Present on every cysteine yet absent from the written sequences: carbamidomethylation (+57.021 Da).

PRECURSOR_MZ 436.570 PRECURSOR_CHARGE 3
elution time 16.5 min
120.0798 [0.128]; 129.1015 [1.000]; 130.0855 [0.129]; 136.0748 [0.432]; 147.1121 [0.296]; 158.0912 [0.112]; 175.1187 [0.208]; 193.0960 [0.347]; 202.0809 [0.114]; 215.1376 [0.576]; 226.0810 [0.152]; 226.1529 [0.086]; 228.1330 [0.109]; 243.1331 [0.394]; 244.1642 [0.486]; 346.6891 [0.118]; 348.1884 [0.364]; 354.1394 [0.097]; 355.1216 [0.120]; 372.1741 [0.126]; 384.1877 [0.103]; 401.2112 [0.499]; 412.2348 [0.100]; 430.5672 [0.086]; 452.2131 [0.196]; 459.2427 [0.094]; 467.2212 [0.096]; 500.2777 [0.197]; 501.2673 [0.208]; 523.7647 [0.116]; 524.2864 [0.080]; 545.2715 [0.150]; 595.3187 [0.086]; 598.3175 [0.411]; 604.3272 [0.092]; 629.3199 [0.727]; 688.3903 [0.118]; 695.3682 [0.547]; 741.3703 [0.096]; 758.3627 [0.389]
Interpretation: QNELKPPGAEPK
Assignment confidence: 0.99
Mods: none
Chemical formula: C57H94N16O19
Matched intensity: 49%
Backbone bonds with an ion: 6 of 11
Source protein: Abnormal embryogenesis protein 30 (emb-30, P34441)
Location: 274-285
Taxon: Caenorhabditis elegans
Observed mass: 1306.688 Da
Matched peaks: 147.11 (y1 +K) | 244.16 (y2 +P) | 501.27 (y5 +GAE) | 598.32 (y6 +P) | 695.37 (y7 +P) | 348.19 (y7^2) | 412.23 (y8^2 +K) | 129.10 (y1-H2O) | 130.09 (y1-NH3) | 226.15 (y2-H2O) | 226.08 (b2-NH3) | 354.14 (b3-H2O) | 355.12 (b3-NH3) | 467.22 (b4-H2O) | 595.32 (b5-H2O) | 346.69 (b6-H2O^2) | 459.24 (b9-H2O^2) | 523.76 (b10-H2O^2) | 430.57 (p-H2O^3) | 452.21 (PPGAE internal)

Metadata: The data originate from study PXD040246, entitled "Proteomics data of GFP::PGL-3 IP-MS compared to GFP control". Sample source (organism): Caenorhabditis elegans. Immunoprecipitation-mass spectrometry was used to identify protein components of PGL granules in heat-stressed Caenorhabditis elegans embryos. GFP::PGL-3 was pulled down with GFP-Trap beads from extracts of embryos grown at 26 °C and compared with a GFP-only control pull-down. Sample conditions: material: embryos; treatment: heat stress (26 °C); extract: GFP-Trap immunoprecipitation. The digesting enzyme was trypsin. Setup: Orbitrap Exploris 480, HCD.